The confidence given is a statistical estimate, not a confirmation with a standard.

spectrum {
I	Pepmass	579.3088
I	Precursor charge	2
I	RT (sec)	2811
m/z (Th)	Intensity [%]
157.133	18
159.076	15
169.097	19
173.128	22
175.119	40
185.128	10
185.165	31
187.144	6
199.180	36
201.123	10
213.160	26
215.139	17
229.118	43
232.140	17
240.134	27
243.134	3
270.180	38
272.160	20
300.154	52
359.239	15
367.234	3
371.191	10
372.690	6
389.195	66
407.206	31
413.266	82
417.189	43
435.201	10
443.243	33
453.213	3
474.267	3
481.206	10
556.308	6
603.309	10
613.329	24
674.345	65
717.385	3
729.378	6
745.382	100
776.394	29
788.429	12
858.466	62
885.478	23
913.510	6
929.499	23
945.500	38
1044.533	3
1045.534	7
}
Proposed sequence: LDALAAQ[+0.9840]DRLA [probable, 90%]
Theoretical neutral mass: 1156.6088 Da | Precursor error: -5.0 ppm | Cleavages seen: 8 of 10 | Residues whose order the peaks leave open: R9-A11
Explained peaks: y2-H2O 185.128, a2 201.123, b2 229.118, a3 272.160, b3 300.154, y3 359.239, int. DALA 371.191, y4 474.267, y5 603.309, y6 674.345, y7 745.382, y8 858.466, y9 929.499, y10 1044.533

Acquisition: Recorded for this sample: extract: SP3 protein extraction, tryptic peptides. Digestion was done with trypsin. The experiment used Q Exactive as its mass spectrometer.